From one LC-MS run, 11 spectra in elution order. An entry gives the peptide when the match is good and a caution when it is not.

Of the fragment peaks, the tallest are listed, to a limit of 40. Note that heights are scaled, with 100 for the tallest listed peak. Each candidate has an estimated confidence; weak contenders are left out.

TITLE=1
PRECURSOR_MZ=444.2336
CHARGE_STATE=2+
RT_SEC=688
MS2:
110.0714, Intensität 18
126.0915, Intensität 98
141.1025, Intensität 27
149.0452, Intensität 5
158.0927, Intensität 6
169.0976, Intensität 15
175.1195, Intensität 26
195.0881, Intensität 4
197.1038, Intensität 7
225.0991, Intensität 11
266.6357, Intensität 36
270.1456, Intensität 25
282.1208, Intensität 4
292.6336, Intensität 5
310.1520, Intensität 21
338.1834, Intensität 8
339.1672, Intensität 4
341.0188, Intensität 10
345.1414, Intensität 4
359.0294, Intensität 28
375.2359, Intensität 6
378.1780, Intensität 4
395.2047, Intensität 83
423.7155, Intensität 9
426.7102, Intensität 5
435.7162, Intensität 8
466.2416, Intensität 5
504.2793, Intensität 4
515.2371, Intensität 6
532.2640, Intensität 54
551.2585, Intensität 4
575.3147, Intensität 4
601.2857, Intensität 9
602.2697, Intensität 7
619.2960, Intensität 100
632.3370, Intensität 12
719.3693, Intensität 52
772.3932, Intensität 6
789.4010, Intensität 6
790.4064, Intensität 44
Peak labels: 175.1195: y1, 375.2359: y3, 504.2793: y4, 575.3147: y5, 632.3370: y6, 719.3693: y7, 790.4064: y8, 169.0976: b2, 158.0927: y1-NH3, 772.3932: y8-H2O, 141.1025: a2, 435.7162: prec-NH3++, 345.1414: SGAE internal
Candidate: PASGAEISR, 0.99
Modifications: none; Formula: C36H62N12O14; Intensity explained: 27%; Source protein: Fimbrin (SAC6, P32599)

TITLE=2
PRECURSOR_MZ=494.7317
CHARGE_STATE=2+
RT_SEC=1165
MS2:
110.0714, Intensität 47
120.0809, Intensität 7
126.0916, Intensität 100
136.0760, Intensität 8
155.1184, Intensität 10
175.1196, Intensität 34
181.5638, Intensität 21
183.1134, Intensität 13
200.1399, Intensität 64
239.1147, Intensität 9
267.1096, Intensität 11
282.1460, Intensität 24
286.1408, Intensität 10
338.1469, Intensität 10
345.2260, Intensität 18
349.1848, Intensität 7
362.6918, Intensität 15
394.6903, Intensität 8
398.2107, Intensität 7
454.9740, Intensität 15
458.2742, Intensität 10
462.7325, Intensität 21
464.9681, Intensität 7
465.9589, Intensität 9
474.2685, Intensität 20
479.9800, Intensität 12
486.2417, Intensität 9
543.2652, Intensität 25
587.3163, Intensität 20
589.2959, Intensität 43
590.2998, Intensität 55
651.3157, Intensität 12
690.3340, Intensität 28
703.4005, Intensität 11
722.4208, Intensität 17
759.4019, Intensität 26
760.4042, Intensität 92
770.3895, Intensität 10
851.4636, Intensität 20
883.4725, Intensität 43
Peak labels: 175.1196: y1, 651.3157: y5, 394.6903: y6++, 338.1469: b3, 458.2742: y4-CH4SO, 587.3163: y5-CH4SO, 362.6918: y6-CH4SO++, 462.7325: prec-CH4SO++, 110.0714: H immonium
Candidate: [+42.0106]-SAHELSM[+15.9949]R, 0.25

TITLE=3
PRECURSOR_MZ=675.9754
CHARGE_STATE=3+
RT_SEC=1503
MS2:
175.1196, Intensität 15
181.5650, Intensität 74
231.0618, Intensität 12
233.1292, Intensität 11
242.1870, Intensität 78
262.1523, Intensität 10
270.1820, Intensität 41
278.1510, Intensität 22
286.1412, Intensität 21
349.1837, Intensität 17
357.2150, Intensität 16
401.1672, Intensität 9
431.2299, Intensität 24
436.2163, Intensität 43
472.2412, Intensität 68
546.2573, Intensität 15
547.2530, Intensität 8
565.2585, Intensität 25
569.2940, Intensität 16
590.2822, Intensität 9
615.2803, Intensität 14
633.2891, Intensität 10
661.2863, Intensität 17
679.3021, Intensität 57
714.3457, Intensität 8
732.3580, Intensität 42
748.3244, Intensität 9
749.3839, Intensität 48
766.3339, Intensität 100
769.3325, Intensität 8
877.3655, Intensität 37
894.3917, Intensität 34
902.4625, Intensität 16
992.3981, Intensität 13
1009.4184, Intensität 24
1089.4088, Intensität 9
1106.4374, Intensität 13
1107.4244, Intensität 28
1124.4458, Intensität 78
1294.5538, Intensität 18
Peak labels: 175.1196: y1, 262.1523: y2, 349.1837: y3, 436.2163: y4, 565.2585: y5, 679.3021: y6, 766.3339: y7, 894.3917: y8, 1009.4184: y9, 1124.4458: y10, 1294.5538: y11, 270.1820: b2, 357.2150: b3, 472.2412: b4, 569.2940: b5, 732.3580: b6, 902.4625: b7, 547.2530: y5-H2O, 661.2863: y6-H2O, 748.3244: y7-H2O, 877.3655: y8-NH3, 992.3981: y9-NH3, 1106.4374: y10-H2O, 1107.4244: y10-NH3, 769.3325: y13-NH3++, 714.3457: b6-H2O, 242.1870: a2, 231.0618: DD internal, 286.1412: K[+42.0106]D internal, 401.1672: K[+42.0106]DD internal, 431.2299: PYK[+42.0106] internal, 546.2573: DPYK[+42.0106] internal
Candidate: K[+42.0106]VSDPYK[+42.0106]DDQSNESSSR, 0.75; else [+42.0106]-KVSDPYK[+42.0106]DDQSNESSSR, 0.10
The doubt is over which residue is modified.
Source protein: Intermembrane lipid transfer protein VPS13 (VPS13, Q07878)

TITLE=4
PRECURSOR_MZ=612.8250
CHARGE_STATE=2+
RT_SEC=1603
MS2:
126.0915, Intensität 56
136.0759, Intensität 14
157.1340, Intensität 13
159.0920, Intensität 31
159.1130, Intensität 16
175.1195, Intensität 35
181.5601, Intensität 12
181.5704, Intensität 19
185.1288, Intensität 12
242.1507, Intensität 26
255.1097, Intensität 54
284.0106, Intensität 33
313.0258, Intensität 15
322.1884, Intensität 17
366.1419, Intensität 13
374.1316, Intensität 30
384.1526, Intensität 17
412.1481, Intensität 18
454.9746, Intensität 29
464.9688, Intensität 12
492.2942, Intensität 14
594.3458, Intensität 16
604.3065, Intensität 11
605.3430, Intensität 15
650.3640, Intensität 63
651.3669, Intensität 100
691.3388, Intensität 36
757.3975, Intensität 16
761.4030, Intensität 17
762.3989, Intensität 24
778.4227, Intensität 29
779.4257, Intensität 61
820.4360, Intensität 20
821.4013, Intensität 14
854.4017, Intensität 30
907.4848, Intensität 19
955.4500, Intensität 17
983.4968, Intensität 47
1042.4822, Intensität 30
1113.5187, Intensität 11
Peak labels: 175.1195: y1, 605.3430: y4, 820.4360: y6, 983.4968: y7, 242.1507: b2, 604.3065: prec-NH3++, 126.0915: K(ac)-NH3 immonium, 136.0759: Y immonium
Candidate: AK[+42.0106]YNTPK[+42.0106]YR, 0.85
Modifications: acetylation on K2 and acetylation on K7; Formula: C56H85N15O16; Intensity explained: 21%; Source protein: Large ribosomal subunit protein uL18 (RPL5, P26321)

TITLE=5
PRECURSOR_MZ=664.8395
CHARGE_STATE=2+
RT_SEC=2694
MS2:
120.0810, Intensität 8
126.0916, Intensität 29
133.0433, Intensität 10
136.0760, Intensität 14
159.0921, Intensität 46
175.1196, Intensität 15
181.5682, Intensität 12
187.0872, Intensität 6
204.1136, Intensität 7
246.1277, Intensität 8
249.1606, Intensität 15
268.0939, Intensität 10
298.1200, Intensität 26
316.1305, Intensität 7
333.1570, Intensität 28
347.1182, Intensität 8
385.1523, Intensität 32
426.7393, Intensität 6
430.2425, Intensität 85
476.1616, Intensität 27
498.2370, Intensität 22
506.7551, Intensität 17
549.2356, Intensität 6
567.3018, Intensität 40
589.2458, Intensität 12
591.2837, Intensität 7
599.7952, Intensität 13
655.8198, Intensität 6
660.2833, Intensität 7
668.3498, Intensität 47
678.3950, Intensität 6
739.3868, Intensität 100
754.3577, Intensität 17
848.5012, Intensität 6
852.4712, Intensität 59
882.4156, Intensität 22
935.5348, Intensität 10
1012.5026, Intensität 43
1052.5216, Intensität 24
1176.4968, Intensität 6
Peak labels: 175.1196: y1, 754.3577: y6, 882.4156: y7, 1052.5216: y8, 249.1606: a2, 655.8198: prec-H2O++, 120.0810: F immonium, 126.0916: K(ac)-NH3 immonium, 136.0760: Y immonium
Candidate: YIK[+42.0106]QTEFMAR, 0.75

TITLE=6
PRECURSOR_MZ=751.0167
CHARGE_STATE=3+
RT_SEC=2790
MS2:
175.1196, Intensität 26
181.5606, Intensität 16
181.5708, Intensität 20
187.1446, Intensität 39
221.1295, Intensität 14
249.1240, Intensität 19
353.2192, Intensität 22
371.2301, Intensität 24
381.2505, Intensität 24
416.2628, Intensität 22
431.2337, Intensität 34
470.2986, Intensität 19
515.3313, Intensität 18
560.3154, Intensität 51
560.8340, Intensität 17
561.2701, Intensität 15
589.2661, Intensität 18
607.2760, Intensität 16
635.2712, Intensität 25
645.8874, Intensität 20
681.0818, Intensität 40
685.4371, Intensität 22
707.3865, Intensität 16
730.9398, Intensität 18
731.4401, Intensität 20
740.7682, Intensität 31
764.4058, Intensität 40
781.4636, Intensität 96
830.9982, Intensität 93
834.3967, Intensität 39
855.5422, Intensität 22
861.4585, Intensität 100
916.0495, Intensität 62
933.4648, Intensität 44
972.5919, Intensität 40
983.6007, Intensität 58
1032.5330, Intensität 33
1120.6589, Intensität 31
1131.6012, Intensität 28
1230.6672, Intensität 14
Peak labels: 175.1196: y1, 416.2628: y3, 560.3154: y5, 707.3865: y6, 764.4058: y7, 861.4585: y8, 431.2337: y8++, 187.1446: a2
Candidate: TIDNEK[+42.0106]C[+57.0215]K[+42.0106]DSDPGFGSLQR, 0.35

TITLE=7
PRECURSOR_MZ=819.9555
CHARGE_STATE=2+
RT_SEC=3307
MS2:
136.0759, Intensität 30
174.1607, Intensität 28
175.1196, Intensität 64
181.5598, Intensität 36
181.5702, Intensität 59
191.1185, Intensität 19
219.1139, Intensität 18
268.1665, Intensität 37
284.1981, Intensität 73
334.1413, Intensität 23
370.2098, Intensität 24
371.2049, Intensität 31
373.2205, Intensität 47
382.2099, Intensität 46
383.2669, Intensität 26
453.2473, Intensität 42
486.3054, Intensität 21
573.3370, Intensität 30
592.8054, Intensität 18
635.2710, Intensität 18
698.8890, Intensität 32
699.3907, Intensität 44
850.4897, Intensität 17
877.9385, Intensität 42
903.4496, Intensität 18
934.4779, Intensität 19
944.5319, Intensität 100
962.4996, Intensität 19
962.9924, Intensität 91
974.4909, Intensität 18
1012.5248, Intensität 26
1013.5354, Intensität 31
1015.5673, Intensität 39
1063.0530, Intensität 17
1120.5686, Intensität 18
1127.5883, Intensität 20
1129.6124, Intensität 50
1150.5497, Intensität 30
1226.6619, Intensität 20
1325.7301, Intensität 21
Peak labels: 175.1196: y1, 944.5319: y7, 1015.5673: y8, 1129.6124: y9, 698.8890: y11++, 903.4496: b8-NH3, 382.2099: PK[+42.0106]N internal, 453.2473: PK[+42.0106]NA internal, 699.3907: y11++ isotope
Candidate: ELPK[+42.0106]NAPQK[+42.0106]LNFR, 0.40

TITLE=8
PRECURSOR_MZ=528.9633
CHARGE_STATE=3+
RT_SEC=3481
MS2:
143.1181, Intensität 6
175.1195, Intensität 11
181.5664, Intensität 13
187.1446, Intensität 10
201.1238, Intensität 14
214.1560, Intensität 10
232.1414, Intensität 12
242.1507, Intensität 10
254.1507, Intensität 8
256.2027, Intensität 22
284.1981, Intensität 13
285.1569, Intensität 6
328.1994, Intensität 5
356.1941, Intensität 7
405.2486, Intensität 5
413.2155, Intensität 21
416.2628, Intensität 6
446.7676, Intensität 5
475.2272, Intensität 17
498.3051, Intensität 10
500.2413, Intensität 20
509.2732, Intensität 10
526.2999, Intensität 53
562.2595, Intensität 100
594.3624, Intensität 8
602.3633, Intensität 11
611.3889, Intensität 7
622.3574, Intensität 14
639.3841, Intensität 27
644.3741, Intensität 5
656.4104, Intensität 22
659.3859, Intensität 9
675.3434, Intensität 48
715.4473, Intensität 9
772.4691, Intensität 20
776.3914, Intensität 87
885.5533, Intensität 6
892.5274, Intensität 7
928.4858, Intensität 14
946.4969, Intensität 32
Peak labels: 175.1195: y1, 232.1414: y2, 475.2272: y4, 562.2595: y5, 675.3434: y6, 776.3914: y7, 946.4969: y8, 242.1507: b2, 413.2155: b4, 526.2999: b5, 639.3841: b6, 405.2486: b7++, 928.4858: y8-H2O, 509.2732: b5-NH3, 622.3574: b6-NH3, 892.5274: b8-H2O, 446.7676: b8-H2O++, 143.1181: a1, 214.1560: a2, 498.3051: a5, 611.3889: a6, 201.1238: IS internal, 256.2027: LK[+42.0106]-CO internal, 284.1981: LK[+42.0106] internal, 285.1569: GNI internal, 356.1941: AGNI internal
Candidate: K[+42.0106]AGNILK[+42.0106]TISNEGR, 0.85
Modifications: acetylation on K1 and acetylation on K7; Formula: C67H117N21O23; Intensity explained: 79%; Source protein: Gamma-glutamyl phosphate reductase (PRO2, P54885)

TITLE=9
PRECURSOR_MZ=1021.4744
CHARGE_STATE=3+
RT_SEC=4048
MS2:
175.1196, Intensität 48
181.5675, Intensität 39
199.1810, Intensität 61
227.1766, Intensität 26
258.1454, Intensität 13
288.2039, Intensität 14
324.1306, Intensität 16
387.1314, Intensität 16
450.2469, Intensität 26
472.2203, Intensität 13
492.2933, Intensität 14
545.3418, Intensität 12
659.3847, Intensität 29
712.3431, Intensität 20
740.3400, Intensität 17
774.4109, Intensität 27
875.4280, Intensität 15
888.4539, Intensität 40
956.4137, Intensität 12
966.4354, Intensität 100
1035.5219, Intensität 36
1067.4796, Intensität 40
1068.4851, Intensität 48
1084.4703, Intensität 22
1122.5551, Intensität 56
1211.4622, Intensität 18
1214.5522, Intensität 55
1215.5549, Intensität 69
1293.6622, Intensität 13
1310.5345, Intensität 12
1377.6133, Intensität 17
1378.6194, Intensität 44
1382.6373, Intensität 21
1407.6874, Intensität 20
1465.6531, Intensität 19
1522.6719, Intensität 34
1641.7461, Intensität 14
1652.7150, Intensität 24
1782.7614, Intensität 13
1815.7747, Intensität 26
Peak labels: 175.1196: y1, 450.2469: y3, 712.3431: y5, 956.4137: y7, 1084.4703: y8, 1382.6373: y10, 324.1306: b3, 1211.4622: b10, 1310.5345: b11
Candidate: GEHIDWQDDDVSK[+42.0106]IK[+42.0106]QQEDFDFQR, 0.40

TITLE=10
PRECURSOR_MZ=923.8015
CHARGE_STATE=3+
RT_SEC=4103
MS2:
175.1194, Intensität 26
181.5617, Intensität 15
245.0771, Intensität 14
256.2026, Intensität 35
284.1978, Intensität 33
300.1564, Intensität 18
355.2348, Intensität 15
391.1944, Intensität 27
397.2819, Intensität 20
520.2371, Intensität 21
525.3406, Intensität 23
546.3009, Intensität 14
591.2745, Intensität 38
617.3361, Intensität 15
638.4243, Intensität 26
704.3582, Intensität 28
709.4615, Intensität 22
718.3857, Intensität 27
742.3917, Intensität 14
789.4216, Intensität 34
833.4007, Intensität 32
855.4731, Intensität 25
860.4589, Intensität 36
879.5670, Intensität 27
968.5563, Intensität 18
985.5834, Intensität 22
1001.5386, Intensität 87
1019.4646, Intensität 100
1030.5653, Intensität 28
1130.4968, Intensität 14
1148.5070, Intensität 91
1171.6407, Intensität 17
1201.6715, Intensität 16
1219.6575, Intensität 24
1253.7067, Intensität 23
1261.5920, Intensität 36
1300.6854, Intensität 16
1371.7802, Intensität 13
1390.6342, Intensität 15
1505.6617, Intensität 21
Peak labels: 175.1194: y1, 391.1944: y3, 520.2371: y4, 591.2745: y5, 704.3582: y6, 833.4007: y7, 1019.4646: y9, 1148.5070: y10, 1261.5920: y11, 1390.6342: y12, 1505.6617: y13, 284.1978: b2, 397.2819: b3, 525.3406: b4, 638.4243: b5, 709.4615: b6, 355.2348: b6++, 879.5670: b7, 1130.4968: y10-H2O, 256.2026: a2, 245.0771: DE internal, 300.1564: K[+42.0106]E internal
Candidate: K[+42.0106]ILQLAK[+42.0106]EQQDEIEGEELAESER, 0.90
Modifications: acetylation on K1 and acetylation on K7; Formula: C117H193N31O46; Intensity explained: 61%; Source protein: Essential nuclear protein 1 (ENP1, P38333)

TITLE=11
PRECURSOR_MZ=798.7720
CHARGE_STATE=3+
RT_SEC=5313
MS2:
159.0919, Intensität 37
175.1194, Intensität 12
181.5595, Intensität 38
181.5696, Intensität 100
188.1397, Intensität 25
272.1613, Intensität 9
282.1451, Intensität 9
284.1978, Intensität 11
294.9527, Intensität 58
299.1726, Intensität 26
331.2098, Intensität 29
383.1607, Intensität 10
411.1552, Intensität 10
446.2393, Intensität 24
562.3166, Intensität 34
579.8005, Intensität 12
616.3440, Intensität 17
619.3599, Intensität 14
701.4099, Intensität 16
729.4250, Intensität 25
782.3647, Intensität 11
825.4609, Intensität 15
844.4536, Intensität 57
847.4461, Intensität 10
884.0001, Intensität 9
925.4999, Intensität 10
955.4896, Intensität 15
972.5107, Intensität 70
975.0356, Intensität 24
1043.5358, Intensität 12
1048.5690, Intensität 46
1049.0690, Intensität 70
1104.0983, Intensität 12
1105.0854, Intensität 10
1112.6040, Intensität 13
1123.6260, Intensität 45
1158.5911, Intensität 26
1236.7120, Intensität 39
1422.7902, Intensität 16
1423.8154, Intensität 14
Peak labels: 175.1194: y1, 331.2098: y3, 616.3440: y5, 729.4250: y6, 844.4536: y7, 972.5107: y8, 1158.5911: y9, 579.8005: y9++, 847.4461: y14++, 925.4999: y15++, 1048.5690: y17++, 1112.6040: y18++, 299.1726: b2, 446.2393: b3, 701.4099: b5, 1123.6260: b9, 562.3166: b9++, 1236.7120: b10, 1422.7902: b11, 975.0356: b15++, 955.4896: y8-NH3, 282.1451: b2-NH3, 284.1978: LK[+42.0106] internal, 159.0919: W immonium, 1049.0690: y17++ isotope
Candidate: K[+42.0106]QFVRPPLDLWQDLK[+42.0106]DGVR, 0.90
Modifications: acetylation on K1 and acetylation on K15; Formula: C110H172N30O30; Intensity explained: 67%; Source protein: Dol-P-Man:Man(5)GlcNAc(2)-PP-Dol alpha-1,3-mannosyltransferase (ALG3, P38179)

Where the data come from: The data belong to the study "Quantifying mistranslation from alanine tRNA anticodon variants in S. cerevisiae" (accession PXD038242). This one is from Saccharomyces cerevisiae. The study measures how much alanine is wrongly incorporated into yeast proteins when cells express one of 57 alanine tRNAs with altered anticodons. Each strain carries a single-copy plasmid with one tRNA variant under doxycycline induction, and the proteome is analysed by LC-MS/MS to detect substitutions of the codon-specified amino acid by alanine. Sample details: material: cells; medium: medium lacking leucine and uracil. The sample was digested using trypsin. Spectra were recorded on Orbitrap Eclipse using HCD fragmentation.